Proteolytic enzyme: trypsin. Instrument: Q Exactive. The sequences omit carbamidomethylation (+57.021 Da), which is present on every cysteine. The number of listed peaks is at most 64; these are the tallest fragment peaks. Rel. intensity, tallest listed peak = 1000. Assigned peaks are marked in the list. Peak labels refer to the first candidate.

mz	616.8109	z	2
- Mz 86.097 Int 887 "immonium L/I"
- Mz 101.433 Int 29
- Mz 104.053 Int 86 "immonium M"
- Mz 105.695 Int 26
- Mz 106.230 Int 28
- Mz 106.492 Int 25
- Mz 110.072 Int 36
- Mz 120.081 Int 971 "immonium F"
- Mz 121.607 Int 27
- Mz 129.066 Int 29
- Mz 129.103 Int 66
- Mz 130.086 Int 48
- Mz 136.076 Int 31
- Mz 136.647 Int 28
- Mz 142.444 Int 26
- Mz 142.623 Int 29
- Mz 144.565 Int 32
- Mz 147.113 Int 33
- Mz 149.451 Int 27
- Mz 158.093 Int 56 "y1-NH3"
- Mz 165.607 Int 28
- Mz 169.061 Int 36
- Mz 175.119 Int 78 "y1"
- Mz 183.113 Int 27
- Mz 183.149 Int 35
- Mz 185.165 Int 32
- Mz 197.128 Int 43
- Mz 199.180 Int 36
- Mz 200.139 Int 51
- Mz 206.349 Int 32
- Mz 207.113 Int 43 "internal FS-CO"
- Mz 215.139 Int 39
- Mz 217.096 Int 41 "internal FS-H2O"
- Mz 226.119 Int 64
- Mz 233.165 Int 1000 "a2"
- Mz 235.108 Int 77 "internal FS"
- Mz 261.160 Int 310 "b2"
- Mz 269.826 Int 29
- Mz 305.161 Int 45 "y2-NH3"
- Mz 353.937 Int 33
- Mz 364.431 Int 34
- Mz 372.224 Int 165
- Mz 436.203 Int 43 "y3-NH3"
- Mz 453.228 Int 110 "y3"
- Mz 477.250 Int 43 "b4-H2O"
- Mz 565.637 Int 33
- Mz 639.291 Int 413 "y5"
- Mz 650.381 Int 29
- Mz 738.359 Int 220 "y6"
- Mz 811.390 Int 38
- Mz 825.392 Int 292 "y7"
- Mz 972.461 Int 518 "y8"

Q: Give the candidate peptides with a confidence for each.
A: FIFSVGEMFR
Confidence: very strong, 99%
Lower-ranked matches: n/a

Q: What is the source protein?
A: Cytochrome P450 family 27 subfamily A member 3 (A0A8C4FEL1), residues 281 to 290 (other genes whose proteins hold it: 3).